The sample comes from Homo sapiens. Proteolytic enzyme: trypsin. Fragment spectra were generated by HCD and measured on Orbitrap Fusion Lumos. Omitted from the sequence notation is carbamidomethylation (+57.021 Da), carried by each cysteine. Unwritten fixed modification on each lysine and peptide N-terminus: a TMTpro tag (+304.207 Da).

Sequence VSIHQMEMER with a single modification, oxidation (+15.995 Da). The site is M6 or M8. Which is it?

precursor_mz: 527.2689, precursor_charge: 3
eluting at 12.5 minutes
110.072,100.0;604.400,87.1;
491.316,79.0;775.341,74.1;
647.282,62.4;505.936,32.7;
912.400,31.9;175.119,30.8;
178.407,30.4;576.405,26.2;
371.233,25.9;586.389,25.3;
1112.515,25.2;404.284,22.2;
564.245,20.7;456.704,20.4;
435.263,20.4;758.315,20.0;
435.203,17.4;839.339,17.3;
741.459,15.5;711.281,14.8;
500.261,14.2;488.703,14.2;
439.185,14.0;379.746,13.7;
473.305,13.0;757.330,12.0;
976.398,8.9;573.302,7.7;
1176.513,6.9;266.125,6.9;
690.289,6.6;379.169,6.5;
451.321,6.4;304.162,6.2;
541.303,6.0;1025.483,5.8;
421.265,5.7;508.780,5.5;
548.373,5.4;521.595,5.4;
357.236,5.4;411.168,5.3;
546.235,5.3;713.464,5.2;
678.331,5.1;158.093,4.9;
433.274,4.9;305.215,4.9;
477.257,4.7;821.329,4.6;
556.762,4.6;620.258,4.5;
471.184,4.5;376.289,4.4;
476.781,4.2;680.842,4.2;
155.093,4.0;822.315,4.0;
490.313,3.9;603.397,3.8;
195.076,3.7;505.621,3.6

y_3 at 435.203, y_4 at 564.245 and b_7^2 at 573.302 can be explained by M6 but not by M8. VSIHQM[Oxidation]EMER, with M6 as the site.

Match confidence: secure
Annotated peaks: 175.119 y_1 | 304.162 y_2 | 435.203 y_3 | 564.245 y_4 | 711.281 y_5 | 839.339 y_6 | 976.398 y_7 | 488.703 y_7^2 | 1176.513 y_9 | 404.284 b_1 | 491.316 b_2 | 604.400 b_3 | 741.459 b_4 | 371.233 b_4^2 | 435.263 b_5^2 | 508.780 b_6^2 | 573.302 b_7^2 | 158.093 y_1-NH3 | 546.235 y_4-H2O | 647.282 y_5-CH4SO | 775.341 y_6-CH4SO | 821.329 y_6-H2O | 822.315 y_6-NH3 | 411.168 y_6-H2O^2 | 912.400 y_7-CH4SO | 456.704 y_7-CH4SO^2 | 1025.483 y_8-CH4SO | 1112.515 y_9-CH4SO | 473.305 b_2-H2O | 586.389 b_3-H2O | 376.289 a_1 | 576.405 a_3 | 713.464 a_4 | 505.936 parent-CH4SO^3 | 521.595 parent-NH3^3 | 266.125 internal HQ | 110.072 H immonium | 305.215 cleaved tag